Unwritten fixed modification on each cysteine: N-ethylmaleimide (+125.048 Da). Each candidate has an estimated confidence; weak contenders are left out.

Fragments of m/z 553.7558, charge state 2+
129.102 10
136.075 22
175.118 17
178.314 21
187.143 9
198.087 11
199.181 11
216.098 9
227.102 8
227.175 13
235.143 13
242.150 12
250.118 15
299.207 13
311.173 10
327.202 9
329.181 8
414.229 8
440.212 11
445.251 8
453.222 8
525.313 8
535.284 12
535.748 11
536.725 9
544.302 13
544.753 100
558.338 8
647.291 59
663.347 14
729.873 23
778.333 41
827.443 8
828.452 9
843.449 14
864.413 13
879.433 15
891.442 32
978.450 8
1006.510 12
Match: QSIMGNWDR, firm
Formula: C46H71N15O15S | Calculated monoisotopic mass: 1105.4975 Da | Precursor error: -0.4 ppm | Intensity explained: 40% | Cleavages seen: 5 of 8 | Peptide ends: one end was not made by the enzyme
Marked peaks:
- 175.118: y1+
- 647.291: y5+
- 778.333: y6+
- 978.450: y8+
- 216.098: b2+
- 329.181: b3+
- 198.087: b2-H2O+
- 311.173: b3-H2O+
- 544.753: precursor-H2O++

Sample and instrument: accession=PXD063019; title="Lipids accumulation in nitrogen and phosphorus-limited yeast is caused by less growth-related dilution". Species in the dataset: Yarrowia lipolytica and Rhodotorula toruloides. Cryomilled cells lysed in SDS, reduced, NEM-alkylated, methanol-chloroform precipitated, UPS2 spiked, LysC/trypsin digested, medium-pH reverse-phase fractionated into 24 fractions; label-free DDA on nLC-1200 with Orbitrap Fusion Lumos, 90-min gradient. The sample: strain: IFO0880; material: cells; method: label-free data-dependent acquisition, Orbitrap Fusion Lumos. Proteolysis was carried out with trypsin. Frag. method: HCD.